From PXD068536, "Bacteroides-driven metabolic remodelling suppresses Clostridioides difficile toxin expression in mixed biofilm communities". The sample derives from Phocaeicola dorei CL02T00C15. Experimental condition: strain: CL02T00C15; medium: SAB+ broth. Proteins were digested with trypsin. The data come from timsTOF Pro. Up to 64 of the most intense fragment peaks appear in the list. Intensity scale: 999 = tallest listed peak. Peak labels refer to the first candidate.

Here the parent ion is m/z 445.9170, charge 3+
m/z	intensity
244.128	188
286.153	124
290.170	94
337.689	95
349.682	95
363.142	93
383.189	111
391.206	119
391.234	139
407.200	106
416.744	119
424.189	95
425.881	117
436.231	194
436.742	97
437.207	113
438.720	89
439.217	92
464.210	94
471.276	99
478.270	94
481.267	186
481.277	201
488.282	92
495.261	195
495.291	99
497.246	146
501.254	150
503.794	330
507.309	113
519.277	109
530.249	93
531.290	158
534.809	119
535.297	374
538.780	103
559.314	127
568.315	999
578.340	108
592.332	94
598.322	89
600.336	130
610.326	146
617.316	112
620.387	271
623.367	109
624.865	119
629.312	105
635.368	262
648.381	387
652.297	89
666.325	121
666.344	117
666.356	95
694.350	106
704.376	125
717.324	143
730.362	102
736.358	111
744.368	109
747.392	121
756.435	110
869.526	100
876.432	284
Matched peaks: y5 600.336; y6 756.435; y7 869.526; y8 2+ 503.794; y9 2+ 568.315; y10 2+ 624.865; b9 2+ 538.780; y9-H2O 2+ 559.314; RPEN internal 497.246
Likeliest peptide: SLEHIRPENIK [secure]
Molecular formula: C58H98N18O18
Intensity explained: 22%
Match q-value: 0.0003